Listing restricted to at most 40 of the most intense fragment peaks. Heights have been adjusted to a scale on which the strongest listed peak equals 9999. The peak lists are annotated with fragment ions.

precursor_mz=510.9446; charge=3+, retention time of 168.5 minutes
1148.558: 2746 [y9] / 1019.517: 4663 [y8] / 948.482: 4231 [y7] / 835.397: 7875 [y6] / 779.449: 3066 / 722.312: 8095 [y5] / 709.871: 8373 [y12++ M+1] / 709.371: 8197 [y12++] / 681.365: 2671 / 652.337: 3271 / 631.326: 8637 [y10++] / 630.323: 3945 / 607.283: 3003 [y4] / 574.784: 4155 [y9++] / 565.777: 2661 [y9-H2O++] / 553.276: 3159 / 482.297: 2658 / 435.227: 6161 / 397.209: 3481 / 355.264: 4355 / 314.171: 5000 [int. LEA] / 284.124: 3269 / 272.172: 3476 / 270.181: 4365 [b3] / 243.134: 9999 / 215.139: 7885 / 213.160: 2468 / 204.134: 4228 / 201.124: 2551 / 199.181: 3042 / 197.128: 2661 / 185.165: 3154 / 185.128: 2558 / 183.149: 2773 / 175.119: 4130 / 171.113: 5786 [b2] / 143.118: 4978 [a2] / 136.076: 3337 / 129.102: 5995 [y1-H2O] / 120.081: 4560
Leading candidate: IGVLEALIDK[Carbamidomethyl]C[Carbamidomethyl]DK (less likely); else IGVLEALIDKC[Carbamidomethyl]DK[Carbamidomethyl] (less likely); else IGVLEALIDKC[Carbamidomethyl]D[Carbamidomethyl]K (less likely)
Neutral mass: 1529.812 Da

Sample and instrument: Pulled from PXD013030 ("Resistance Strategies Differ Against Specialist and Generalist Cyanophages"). The sample: organism: Synechococcus; treatment: cyanophage infection. Peptides were generated by digestion with trypsin. Mass spectrometer Q Exactive, fragmentation HCD.